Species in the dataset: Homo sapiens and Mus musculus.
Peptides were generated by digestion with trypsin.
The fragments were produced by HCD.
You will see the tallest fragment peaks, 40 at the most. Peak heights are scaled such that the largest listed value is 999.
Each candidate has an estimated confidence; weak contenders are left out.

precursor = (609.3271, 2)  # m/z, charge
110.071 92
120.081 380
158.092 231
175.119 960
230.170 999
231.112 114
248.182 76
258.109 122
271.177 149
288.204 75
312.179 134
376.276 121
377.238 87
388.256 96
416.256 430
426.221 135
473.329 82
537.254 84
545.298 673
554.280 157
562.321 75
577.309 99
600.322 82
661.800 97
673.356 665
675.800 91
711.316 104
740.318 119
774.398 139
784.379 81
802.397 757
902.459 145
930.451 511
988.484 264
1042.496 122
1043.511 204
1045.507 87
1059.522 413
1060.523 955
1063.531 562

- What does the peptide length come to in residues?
  Residues: 7.

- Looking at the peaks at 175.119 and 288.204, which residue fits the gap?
  The match is leucine or isoleucine (L/I): gap 113.085, residue mass 113.084.

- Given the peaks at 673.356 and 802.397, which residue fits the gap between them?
  The interval measures 129.041 and matches glutamate (E), residue mass 129.043.

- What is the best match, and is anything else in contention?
  (tmt)-WEQEQIR (confidence 0.99)

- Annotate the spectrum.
    158.092 y1-NH3
  175.119 y1
  230.170 tag ion
  258.109 int(EQ)
  271.177 y2-NH3
  288.204 y2
  388.256 a1
  416.256 b1
  545.298 b2
  600.322 p-H2O^2
  673.356 b3
  774.398 a4
  784.379 b4-H2O
  802.397 b4
  902.459 a5
  930.451 b5

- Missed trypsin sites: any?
  No.

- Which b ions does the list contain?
  b1, b2, b3, b4 and b5.

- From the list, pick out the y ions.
  y1 and y2.